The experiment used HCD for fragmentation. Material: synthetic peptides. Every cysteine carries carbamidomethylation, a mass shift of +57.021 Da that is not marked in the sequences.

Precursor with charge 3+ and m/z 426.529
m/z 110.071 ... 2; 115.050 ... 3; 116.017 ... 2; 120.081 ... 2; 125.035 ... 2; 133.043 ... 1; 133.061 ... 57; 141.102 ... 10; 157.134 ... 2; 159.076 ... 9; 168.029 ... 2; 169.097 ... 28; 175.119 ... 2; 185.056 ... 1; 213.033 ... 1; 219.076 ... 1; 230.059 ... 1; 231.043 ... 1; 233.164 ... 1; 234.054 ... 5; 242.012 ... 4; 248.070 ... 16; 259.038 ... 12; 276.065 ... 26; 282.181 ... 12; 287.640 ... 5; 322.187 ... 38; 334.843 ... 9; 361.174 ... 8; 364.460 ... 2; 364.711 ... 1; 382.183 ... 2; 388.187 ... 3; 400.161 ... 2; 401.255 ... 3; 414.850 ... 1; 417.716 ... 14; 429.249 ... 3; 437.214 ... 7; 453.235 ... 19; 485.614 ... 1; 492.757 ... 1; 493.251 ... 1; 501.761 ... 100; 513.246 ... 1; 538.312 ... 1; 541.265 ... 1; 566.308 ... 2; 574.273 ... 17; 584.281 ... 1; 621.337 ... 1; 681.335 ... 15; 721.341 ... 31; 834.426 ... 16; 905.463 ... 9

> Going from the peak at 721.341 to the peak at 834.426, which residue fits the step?
Gap 113.085: leucine or isoleucine (L/I), residue mass 113.084.

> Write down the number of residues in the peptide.
10 residues long.

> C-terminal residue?
The residue is arginine (R).

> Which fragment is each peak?
175.119: y1 +R, 322.187: y2 +F, 437.214: y3 +D, 574.273: y4 +H, 287.640: y4(2+), 721.341: y5 +F, 361.174: y5(2+), 834.426: y6 +I, 417.716: y6(2+), 905.463: y7 +A, 453.235: y7(2+), 501.761: y8(2+) +P, 334.843: y8(3+), 388.187: y9(3+) +C, 276.065: b2 +DC, 492.757: y8-H2O(2+), 493.251: y8-NH3(2+), 248.070: a2, 141.102: internal PA-CO, 169.097: internal PA, 282.181: internal PAI, 400.161: internal FHD, 429.249: internal PAIF, 513.246: internal IFHD, 566.308: internal PAIFH, 681.335: internal PAIFHD, 110.071: imm. H, 120.081: imm. F, 133.043: imm. C(cam)

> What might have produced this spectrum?
DCPAIFHDFR, probability 0.99